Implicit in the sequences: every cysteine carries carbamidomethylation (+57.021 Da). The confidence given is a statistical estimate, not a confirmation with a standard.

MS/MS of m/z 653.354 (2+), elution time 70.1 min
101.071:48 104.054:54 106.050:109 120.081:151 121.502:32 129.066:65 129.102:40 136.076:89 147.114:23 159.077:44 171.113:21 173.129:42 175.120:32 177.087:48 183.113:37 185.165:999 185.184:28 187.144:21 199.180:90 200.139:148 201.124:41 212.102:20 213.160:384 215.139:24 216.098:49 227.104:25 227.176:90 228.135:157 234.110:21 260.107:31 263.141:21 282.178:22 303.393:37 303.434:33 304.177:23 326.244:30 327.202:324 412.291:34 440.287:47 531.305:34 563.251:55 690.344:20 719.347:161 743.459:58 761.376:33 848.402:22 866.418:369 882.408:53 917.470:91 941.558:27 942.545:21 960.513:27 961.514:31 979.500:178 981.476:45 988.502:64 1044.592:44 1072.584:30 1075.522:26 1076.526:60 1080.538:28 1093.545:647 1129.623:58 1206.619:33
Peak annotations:
* 106.050 = y1 +S
* 177.087 = y2 +A
* 234.110 = y3 +G
* 563.251 = y6 +PTM
* 719.347 = y7 +R
* 866.418 = y8 +F
* 979.500 = y9 +L
* 1093.545 = y10 +N
* 1206.619 = y11 +I
* 213.160 = b2 +VI
* 327.202 = b3 +N
* 440.287 = b4 +L
* 743.459 = b6 +FR
* 941.558 = b8 +PT
* 1072.584 = b9 +M
* 1129.623 = b10 +G
* 159.077 = y2-H2O
* 216.098 = y3-H2O
* 848.402 = y8-H2O
* 1075.522 = y10-H2O
* 1076.526 = y10-NH3
* 185.165 = a2
* 412.291 = a4
* 101.071 = GA-CO internal
* 129.066 = GA internal
* 200.139 = IN-CO internal
* 228.135 = IN internal
* 260.107 = MGA internal
* 304.177 = FR internal
* 531.305 = NLFR internal
* 104.054 = Imm-M
* 120.081 = Imm-F
Possible identities: {"VINLFRPTMGAS": "99%"}
Modifications: none
Chemical formula: C58H96N16O16S
Monoisotopic mass: 1304.6911 Da
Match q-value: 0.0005
Protein's organism: Mus musculus
Observed mass: 1304.693 Da
Peptide ends: one end was not made by the enzyme

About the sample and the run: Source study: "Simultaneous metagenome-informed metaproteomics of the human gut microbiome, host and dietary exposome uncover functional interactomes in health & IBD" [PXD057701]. Species listed for the study: Homo sapiens and Mus musculus. The digest was prepared with trypsin. Spectra were acquired by HCD fragmentation.